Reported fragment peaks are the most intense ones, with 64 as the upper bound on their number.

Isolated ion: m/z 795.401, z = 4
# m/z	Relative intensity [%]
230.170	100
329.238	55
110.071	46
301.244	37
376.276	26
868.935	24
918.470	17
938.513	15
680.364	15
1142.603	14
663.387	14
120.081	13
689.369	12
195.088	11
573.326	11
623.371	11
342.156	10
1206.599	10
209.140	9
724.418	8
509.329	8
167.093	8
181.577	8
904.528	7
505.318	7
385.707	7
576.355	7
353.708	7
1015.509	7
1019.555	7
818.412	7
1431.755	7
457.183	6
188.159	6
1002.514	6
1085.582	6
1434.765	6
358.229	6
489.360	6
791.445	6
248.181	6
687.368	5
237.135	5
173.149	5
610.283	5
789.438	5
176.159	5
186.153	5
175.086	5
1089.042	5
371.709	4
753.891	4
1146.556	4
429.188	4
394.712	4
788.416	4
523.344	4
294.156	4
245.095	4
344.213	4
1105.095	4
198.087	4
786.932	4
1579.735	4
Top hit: (tmt)-VPM(ox)NTVDFGHVTEEW(ox)RDLQSAEK(tmt)
Reliability: 0.70
Lower-ranked matches: other [0.30]
Precursor neutral mass: 3177.575 Da
Marked peaks:
110.071 → Imm-H
120.081 → Imm-F
167.093 → int GH-28
195.088 → int GH
209.140 → int HV-28
230.170 → whole tag
237.135 → int HV
245.095 → int PM(ox)
294.156 → int GHV
301.244 → a1
329.238 → b1
342.156 → int FGH
376.276 → y1
457.183 → int DFGH
505.318 → y2
509.329 → b3-64
573.326 → b3
576.355 → y3
623.371 → b4-64
663.387 → y4
680.364 → y9-18^2
687.368 → b4
689.369 → y9^2
724.418 → b5-64
753.891 → y10^2
788.416 → b5
791.445 → y5
818.412 → y11^2
868.935 → y12^2
904.528 → y6
918.470 → y13^2
938.513 → b7-64
1002.514 → b7
1015.509 → y15^2
1019.555 → y7
1085.582 → b8-64
1089.042 → y16^2
1142.603 → b9-64
1146.556 → y17^2
1206.599 → b9

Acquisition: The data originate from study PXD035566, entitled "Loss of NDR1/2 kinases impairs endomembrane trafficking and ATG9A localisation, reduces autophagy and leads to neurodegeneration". Organism of origin: Mus musculus. Sample conditions: strain: C57BL/6J background; material: hippocampus; time: postnatal day 20; extract: total proteome (phospho-enrichment flow-through), high-pH reversed-phase fraction; tmt mix: 5 control and 5 Ndr1/2 double knockout hippocampi; fraction: high-pH fraction 4. For digestion, trypsin was used. MS/MS on Orbitrap Eclipse, fragmentation by HCD.